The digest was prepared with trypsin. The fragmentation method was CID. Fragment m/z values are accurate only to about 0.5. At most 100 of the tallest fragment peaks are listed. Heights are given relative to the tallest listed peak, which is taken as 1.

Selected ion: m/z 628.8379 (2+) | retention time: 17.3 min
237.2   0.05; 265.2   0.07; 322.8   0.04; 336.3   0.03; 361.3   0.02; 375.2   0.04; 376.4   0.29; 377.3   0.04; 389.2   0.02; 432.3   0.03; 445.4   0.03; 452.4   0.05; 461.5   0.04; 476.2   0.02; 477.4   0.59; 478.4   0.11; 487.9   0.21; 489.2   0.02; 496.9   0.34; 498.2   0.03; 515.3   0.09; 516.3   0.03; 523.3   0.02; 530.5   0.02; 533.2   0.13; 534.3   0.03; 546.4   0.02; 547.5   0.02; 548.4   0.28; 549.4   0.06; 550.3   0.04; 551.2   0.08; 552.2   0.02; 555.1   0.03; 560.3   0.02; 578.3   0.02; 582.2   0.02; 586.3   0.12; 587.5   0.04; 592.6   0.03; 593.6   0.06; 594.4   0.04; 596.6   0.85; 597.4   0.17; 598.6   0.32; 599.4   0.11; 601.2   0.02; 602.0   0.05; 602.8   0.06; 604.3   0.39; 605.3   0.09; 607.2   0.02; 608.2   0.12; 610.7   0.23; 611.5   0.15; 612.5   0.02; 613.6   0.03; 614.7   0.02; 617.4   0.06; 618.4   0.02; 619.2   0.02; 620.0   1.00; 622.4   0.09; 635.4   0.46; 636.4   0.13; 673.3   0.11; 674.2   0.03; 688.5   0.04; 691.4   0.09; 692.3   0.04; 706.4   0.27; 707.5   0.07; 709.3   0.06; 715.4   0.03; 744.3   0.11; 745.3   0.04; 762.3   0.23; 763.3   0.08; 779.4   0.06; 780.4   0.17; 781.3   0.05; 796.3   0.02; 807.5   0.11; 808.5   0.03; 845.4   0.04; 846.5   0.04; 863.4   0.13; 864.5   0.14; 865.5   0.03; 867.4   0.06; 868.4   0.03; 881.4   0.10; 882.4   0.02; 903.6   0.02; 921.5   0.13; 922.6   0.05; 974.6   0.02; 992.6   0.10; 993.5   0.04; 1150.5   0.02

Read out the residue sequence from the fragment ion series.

Precursor m/z 628.8379, charge 2+, neutral mass 1255.661 Da.

We read the y series from the C-terminus, starting from water plus a proton (19.018):
y1 376.4: +357.4 = K(+229.16)
y2 477.4: +101.0 = T
y3 548.4: +71.0 = A
y4 635.4: +87.0 = S
y5 706.4: +71.0 = A
y6 807.5: +101.1 = T
y7 864.5: +57.0 = G
y8 921.5: +57.0 = G
y9 992.6: +71.1 = A
From the final y ion to the whole peptide (MH+): 264.1 = tentatively T + Y, order unknown

b series, read from the N-terminus, beginning at a proton (1.007):
b2 265.2: +264.2 = tentatively T + Y, order unknown
b3 336.3: +71.1 = A
b ion 551.2: +214.9 = tentatively N + T, or Q + S, order unknown
b ion 709.3: +158.1 = tentatively A + S, or G + T, order unknown
b ion 780.4: +71.1 = A
b ion 881.4: +101.0 = T
Going from the last b ion to the whole peptide (MH+ minus water): 357.3 = K(+229.16)

From these steps alone: {264.2}AGGTASATK[+229.1629].

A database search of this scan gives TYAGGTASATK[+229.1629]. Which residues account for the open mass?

264.2: TY, 264.111 by calculation
Whole peptide: calculated 1255.661 Da, measured 1255.661.

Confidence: firm, 99%
Assignments: 376.4 (y1), 477.4 (y2), 548.4 (y3), 635.4 (y4), 706.4 (y5), 807.5 (y6), 864.5 (y7), 921.5 (y8), 992.6 (y9), 496.9 (y9(2+)), 265.2 (b2), 336.3 (b3), 551.2 (b6), 709.3 (b8), 780.4 (b9), 881.4 (b10), 617.4 (y4-18), 688.5 (y5-18), 903.6 (y8-18), 974.6 (y9-18), 487.9 (y9-18(2+)), 375.2 (b4-18), 432.3 (b5-18), 533.2 (b6-18), 604.3 (b7-18), 691.4 (b8-18), 762.3 (b9-18), 863.4 (b10-18), 620.0 (prec-18(2+)), 377.3 (y1 M+1), 478.4 (y2 M+1), 534.3 (b6-18 M+1), 549.4 (y3 M+1), 552.2 (b6 M+1), 605.3 (b7-18 M+1), 636.4 (y4 M+1), 692.3 (b8-18 M+1), 707.5 (y5 M+1), 763.3 (b9-18 M+1), 781.3 (b9 M+1), 808.5 (y6 M+1), 865.5 (y7 M+1), 882.4 (b10 M+1), 922.6 (y8 M+1), 993.5 (y9 M+1)